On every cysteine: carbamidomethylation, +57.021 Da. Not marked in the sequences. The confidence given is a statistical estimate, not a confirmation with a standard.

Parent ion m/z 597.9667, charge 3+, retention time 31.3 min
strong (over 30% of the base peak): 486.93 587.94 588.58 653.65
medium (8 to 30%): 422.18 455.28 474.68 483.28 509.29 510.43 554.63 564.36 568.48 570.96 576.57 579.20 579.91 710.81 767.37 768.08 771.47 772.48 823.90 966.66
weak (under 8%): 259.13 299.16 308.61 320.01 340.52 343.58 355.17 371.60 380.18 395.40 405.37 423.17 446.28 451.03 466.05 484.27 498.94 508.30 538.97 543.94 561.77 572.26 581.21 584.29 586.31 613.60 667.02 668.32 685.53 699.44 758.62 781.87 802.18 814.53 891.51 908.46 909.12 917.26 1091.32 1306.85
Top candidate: [-17.0265]-QM[+15.9949]LDLGGLGHSASLHTR - 99%
Chemical formula: C75H122N24O25S
Theoretical neutral mass: 1790.8734 Da
Error: +2.7 ppm
Bond coverage: 8 of 16
Source protein: Aldehyde-alcohol dehydrogenase (C8U37_1337, A0A2T5I843)
Protein positions: 372-388
Taxon: Trichococcus patagoniensis
Neutral mass: 1790.878 Da
Order taken from the database: Q1-M2, L5-G6, G7-L8, A12-R17
Peak labels:
ion	m/z
b3-NH3	355.17
y9^2+	483.28
b4	486.93
y4-H2O	508.30
y4-NH3	509.29
b11^2+	554.63
y11^2+	568.48
y12-H2O^2+	587.94
y13^2+	653.65
y14^2+	710.81
y15^2+	767.37
y7	771.47
y8	908.46

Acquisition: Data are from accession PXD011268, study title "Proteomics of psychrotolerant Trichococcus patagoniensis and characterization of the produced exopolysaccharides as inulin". The sample was prepared from Trichococcus patagoniensis. The proteins underwent trypsin digestion. How were the spectra acquired? On LTQ Orbitrap, using CID. Fragment tolerance: 0.5 m/z.